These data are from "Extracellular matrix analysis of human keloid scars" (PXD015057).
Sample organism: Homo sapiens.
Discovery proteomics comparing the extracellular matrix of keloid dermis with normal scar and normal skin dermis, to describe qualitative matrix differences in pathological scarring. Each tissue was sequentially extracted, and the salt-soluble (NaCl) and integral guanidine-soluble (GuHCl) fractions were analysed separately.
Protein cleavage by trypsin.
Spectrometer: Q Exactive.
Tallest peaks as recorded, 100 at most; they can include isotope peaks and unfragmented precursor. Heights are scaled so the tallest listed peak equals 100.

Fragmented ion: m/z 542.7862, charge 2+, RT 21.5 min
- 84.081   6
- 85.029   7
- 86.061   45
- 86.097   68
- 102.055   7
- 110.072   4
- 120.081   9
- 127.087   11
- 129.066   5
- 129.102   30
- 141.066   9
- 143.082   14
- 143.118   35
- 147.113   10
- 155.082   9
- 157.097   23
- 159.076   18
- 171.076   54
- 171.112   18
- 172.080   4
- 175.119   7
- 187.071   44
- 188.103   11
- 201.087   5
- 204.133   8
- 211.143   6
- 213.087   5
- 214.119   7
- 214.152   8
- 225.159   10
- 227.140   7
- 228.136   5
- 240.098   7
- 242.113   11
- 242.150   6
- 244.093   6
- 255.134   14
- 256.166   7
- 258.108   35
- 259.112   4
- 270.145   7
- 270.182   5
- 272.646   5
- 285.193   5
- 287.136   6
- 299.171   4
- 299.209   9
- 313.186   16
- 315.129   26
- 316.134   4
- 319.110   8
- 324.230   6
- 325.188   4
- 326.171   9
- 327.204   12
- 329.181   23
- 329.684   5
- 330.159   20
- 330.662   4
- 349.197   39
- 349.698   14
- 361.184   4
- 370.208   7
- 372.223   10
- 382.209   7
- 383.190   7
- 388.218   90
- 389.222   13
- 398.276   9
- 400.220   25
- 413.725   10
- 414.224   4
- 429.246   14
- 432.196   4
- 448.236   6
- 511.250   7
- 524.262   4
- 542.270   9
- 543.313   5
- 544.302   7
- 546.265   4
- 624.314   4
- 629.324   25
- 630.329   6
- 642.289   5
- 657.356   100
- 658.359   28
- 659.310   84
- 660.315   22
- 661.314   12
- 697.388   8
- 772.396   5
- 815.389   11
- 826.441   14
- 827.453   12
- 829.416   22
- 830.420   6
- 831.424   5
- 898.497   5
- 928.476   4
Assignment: GEAGIP(ox)GVP(ox)GAK
Certainty: more likely than not
Neutral mass: 1083.558 Da
Peak annotations:
* 147.113 = y1
* 388.218 = y4
* 657.356 = y7
* 329.181 = y7++
* 898.497 = y10
* 187.071 = b2
* 258.108 = b3
* 315.129 = b4
* 129.102 = y1-H2O
* 370.208 = y4-H2O
* 240.098 = b3-H2O
* 159.076 = a2
* 287.136 = a4
* 242.113 = int. P(ox)GA
* 242.150 = int. AGI
* 270.145 = int. P(ox)GV
* 383.190 = int. P(ox)GVP(ox)
* 511.250 = int. P(ox)GVP(ox)GA
* 84.081 = immonium K-NH3
* 86.097 = immonium L/I
* 102.055 = immonium E
* 259.112 = b3 M+1
* 316.134 = b4 M+1
* 329.684 = y7++ M+1
* 389.222 = y4 M+1
* 658.359 = y7 M+1